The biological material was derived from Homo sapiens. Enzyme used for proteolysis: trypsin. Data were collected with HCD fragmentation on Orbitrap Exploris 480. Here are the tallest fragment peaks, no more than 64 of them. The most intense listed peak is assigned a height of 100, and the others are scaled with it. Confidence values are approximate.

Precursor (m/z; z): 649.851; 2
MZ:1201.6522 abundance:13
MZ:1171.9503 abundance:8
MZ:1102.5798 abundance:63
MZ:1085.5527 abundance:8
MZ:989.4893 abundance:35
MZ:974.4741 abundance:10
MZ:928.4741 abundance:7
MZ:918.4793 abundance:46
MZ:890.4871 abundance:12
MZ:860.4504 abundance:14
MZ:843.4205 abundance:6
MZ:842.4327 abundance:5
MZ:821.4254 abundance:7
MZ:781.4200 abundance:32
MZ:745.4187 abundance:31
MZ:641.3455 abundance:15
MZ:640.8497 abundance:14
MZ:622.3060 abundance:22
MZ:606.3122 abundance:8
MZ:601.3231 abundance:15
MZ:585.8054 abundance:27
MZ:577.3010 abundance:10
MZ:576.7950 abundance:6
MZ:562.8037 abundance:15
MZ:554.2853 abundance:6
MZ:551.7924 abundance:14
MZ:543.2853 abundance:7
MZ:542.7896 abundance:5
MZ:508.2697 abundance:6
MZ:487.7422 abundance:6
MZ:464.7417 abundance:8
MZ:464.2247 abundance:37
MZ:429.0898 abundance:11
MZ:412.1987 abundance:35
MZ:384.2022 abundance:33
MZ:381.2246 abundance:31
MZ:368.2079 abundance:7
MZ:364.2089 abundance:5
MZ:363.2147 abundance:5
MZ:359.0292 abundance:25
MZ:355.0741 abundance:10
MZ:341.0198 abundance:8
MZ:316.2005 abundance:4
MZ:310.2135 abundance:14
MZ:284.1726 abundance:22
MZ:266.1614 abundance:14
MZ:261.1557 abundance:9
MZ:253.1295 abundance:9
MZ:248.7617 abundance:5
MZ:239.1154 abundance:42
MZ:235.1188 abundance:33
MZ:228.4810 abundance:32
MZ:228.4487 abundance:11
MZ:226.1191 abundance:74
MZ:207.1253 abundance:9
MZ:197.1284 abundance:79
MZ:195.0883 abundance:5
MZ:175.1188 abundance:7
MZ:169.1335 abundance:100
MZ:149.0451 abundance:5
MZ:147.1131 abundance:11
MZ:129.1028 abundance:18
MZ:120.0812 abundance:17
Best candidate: PVIEDARHPHK (99%)
Elemental formula: C57H91N19O16; Matched intensity: 57%; Cleavages seen: 9 of 10; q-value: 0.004; Observed mass: 1297.687 Da
What each peak is: 129.1028 (y1-H2O), 147.1131 (y1), 169.1335 (a2), 197.1284 (b2), 207.1253 (int. HP-CO), 235.1188 (int. HP), 266.1614 (y2-H2O), 284.1726 (y2), 310.2135 (b3), 363.2147 (y3-H2O), 381.2246 (y3), 508.2697 (b9++), 542.7896 (y9-H2O++), 543.2853 (y9-NH3++), 551.7924 (y9++), 554.2853 (b5), 576.7950 (b10++), 601.3231 (y10++), 640.8497 (p-H2O++), 641.3455 (p-NH3++), 745.4187 (y6), 781.4200 (b7), 842.4327 (y7-H2O), 843.4205 (y7-NH3), 860.4504 (y7), 890.4871 (a8), 918.4793 (b8), 989.4893 (y8), 1085.5527 (y9-NH3), 1102.5798 (y9), 1201.6522 (y10)